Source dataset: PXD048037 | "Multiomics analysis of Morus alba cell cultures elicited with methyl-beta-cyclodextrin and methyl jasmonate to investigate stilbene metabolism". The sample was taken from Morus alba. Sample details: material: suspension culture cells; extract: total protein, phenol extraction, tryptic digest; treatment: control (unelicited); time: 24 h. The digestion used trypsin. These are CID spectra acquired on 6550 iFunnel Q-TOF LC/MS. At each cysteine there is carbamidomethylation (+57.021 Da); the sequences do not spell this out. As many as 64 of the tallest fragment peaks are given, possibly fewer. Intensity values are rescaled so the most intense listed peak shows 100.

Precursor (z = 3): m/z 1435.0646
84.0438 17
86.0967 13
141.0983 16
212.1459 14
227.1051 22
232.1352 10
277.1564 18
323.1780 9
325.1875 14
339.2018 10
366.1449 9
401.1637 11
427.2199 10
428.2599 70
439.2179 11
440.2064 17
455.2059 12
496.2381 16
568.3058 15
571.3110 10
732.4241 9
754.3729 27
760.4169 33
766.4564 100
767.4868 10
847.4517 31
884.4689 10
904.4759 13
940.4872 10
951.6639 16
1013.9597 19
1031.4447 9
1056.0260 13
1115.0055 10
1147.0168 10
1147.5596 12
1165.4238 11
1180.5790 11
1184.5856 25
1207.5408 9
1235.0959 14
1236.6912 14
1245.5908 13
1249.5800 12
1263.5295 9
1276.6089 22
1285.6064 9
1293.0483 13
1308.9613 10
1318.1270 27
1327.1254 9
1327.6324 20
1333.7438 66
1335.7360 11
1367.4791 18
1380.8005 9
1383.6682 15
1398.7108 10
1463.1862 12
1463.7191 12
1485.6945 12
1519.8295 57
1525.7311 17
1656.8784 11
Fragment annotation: 428.2599 -> y4, 766.4564 -> y7 +PLQ, 1236.6912 -> y11, 1333.7438 -> y12 +P, 1519.8295 -> y13 +W, 760.4169 -> y13++, 277.1564 -> b2 +LY, 732.4241 -> b6, 847.4517 -> b7 +D, 1013.9597 -> b17++, 1184.5856 -> b20++ +ILD, 1235.0959 -> b21++ +T, 1285.6064 -> b22++ +T, 1485.6945 -> b25++ +TIW, 1276.6089 -> b22-H2O++, 1327.1254 -> b23-H2O++, 1327.6324 -> b23-NH3++, 1383.6682 -> b24-H2O++, 1525.7311 -> b26-NH3++, 325.1875 -> int QPV, 339.2018 -> int PLQ, 427.2199 -> int TLDP, 84.0438 -> E-H2O immonium, 86.0967 -> L/I immonium
Proposed peptide: LYIQTLDPADEDKFDFDILDTTTIWPEDLIPLQPVGR
Confidence: 90%
Modifications: none
Chemical formula: C198H300N44O63
Theoretical neutral mass: 4302.1624 Da
Error: +2.2 ppm
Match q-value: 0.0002
Protein match: Catalase (A0A6G8IRL7)
Position in protein: 269-305
Neutral mass: 4302.172 Da